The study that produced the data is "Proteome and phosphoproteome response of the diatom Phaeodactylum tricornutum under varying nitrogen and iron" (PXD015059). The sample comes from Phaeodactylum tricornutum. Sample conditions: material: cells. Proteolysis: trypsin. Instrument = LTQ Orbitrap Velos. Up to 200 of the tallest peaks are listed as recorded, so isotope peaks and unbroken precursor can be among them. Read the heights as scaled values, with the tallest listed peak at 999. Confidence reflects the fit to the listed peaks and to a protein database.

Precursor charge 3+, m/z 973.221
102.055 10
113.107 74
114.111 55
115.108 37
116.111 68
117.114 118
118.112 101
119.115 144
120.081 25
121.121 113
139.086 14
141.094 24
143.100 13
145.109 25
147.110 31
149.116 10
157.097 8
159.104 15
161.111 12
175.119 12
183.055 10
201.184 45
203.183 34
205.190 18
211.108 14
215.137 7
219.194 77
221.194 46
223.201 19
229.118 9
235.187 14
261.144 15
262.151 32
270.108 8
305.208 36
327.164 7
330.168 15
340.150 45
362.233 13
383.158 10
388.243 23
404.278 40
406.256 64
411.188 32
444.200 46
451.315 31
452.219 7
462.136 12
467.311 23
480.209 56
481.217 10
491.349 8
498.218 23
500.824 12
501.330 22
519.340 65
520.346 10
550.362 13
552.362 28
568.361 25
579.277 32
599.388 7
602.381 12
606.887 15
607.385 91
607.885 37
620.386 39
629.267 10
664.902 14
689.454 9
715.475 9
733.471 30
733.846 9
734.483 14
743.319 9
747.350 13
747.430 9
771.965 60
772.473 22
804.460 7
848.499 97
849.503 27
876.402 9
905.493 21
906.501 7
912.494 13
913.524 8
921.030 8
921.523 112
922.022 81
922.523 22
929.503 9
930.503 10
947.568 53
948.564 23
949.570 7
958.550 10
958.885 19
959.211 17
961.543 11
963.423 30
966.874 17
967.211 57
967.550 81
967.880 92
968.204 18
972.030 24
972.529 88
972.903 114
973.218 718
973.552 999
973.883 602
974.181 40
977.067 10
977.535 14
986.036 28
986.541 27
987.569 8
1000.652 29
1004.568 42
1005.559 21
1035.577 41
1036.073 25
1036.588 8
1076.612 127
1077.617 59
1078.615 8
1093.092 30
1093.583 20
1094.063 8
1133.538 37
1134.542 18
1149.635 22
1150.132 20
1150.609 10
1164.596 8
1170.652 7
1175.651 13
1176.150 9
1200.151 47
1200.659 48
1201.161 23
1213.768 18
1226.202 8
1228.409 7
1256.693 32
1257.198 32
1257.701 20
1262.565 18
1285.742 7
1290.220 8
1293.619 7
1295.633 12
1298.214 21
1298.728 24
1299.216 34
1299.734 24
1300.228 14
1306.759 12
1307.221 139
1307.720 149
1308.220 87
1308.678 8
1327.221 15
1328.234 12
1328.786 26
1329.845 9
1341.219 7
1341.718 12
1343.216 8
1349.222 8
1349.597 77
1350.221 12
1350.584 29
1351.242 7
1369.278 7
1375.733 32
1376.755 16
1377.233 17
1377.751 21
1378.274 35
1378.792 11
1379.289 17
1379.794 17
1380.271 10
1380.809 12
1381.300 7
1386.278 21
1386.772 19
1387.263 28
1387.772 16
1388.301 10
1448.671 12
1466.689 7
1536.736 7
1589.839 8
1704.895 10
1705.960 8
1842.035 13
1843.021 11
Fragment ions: none made
Sequences that fit: unassigned
Observed mass: 2916.641 Da